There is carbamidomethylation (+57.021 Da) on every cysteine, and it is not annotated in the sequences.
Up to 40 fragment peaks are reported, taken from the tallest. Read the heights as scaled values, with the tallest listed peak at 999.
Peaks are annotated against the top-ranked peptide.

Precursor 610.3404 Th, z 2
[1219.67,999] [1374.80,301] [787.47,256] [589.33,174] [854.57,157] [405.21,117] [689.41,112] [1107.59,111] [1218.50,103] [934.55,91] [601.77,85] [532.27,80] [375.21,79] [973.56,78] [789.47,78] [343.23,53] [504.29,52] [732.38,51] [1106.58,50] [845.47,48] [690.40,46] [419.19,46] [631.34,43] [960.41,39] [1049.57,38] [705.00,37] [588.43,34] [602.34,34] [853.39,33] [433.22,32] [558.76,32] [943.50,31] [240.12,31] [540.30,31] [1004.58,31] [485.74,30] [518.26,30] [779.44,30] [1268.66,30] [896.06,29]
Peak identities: 375.21 [y3], 589.33 [y4], 787.47 [y6], 934.55 [y7], 1049.57 [y8], 1106.58 [y9], 433.22 [b4], 532.27 [b5], 631.34 [b6], 845.47 [b7], 973.56 [b8], 405.21 [a4], 1219.67 [precursor], 419.19 [int GDFV]
Ranking:
1. IGDFVVK(hib)KPM | 0.90
Calculated mass: 1218.6682 Da
Mass error: -1.6 ppm
Bonds covered: 8 of 9
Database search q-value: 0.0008
Termini: one end was not made by the enzyme
Order not shown by the fragments: P9-M10

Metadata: Sample organism: Mus musculus. Experimental condition: material: kidney. Proteins were proteolysed with trypsin. Measurements were performed with timsTOF Pro as the instrument. Note that fragments of known charge are reported as if singly charged.